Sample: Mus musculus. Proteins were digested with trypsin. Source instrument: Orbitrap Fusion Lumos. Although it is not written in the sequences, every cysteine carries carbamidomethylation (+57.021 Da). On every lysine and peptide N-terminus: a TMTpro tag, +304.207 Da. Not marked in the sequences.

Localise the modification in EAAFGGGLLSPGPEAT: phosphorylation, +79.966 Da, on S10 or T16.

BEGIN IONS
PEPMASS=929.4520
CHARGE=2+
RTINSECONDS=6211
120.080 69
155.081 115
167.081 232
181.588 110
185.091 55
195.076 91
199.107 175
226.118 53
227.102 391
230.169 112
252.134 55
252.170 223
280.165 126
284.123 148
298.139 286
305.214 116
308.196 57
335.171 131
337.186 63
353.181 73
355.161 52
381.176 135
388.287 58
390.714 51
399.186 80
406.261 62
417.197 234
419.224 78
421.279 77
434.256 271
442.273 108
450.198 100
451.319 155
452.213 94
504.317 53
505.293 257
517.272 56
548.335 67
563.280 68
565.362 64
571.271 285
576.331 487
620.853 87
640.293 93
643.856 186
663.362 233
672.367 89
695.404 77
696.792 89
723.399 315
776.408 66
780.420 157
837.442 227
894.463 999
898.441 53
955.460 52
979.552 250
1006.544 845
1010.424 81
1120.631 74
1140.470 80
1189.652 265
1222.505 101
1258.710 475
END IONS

The site turns out to be S10: EAAFGGGLLS[Phospho]PGPEAT. The ions y4 at 417.197 and y6 at 571.271 fit S10 and not T16.

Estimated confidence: 0.99
Fragment ions: immonium F (120.080); internal PGP (252.134); internal GPE (284.123); internal PEA (298.139); tag ion (305.214); internal GPEA (355.161); internal PGPE (381.176); y4-H2O (399.186); a1 (406.261); y4 (417.197); b1 (434.256); internal PGPEA (452.213); b2 (505.293); a3 (548.335); y6 (571.271); b3 (576.331); y7-H3PO4 (640.293); a4 (695.404); b4 (723.399); b5 (780.420); b6 (837.442); b7 (894.463); b9 (1120.631); b10-H3PO4 (1189.652)